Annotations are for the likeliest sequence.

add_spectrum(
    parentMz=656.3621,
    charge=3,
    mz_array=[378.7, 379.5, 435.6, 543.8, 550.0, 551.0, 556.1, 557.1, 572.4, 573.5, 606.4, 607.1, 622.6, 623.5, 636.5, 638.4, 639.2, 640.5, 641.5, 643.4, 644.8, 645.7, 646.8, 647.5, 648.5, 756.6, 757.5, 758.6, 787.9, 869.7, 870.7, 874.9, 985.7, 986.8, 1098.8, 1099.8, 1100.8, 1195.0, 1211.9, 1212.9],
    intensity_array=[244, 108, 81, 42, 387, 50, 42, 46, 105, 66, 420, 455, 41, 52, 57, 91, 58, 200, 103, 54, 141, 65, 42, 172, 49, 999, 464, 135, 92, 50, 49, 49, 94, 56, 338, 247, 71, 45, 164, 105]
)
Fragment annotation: 756.6 = y7; 378.7 = y7^2+; 869.7 = y8 +L; 435.6 = y8^2+; 640.5 = b6; 985.7 = b9 +SEE; 1098.8 = b10 +L; 550.0 = b10^2+; 1211.9 = b11 +L; 606.4 = b11^2+; 622.6 = b6-18; 623.5 = b6-17; 757.5 = y7 isotope; 986.8 = b9 isotope; 1099.8 = b10 isotope; 1212.9 = b11 isotope
Candidate peptides: {"VTVQLVSEELLPGTQEPK": 0.90}
Mods: none | Molecular formula: C87H147N21O30 | Theoretical neutral mass: 1966.0623 Da | Precursor mass error: +1.1 ppm | Protein match: Lipoxygenase (SELMODRAFT_441081, D8RHQ8) | Position in protein: 107-124 | Species: Selaginella moellendorffii | Observed mass: 1966.064 Da | Stretches of unproven order: V1-V6, S7-E9, P12-K18

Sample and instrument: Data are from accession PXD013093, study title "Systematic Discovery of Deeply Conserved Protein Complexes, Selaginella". Source organism: Selaginella moellendorffii. Sample details: run type: fraction series; material: green tissue; extract: native protein extract, size exclusion chromatography; fraction: SEC fraction 12. Digestion of the proteins employed trypsin. The mass spectrometer was Orbitrap Fusion Lumos. Fragment m/z values are accurate only to about 0.5.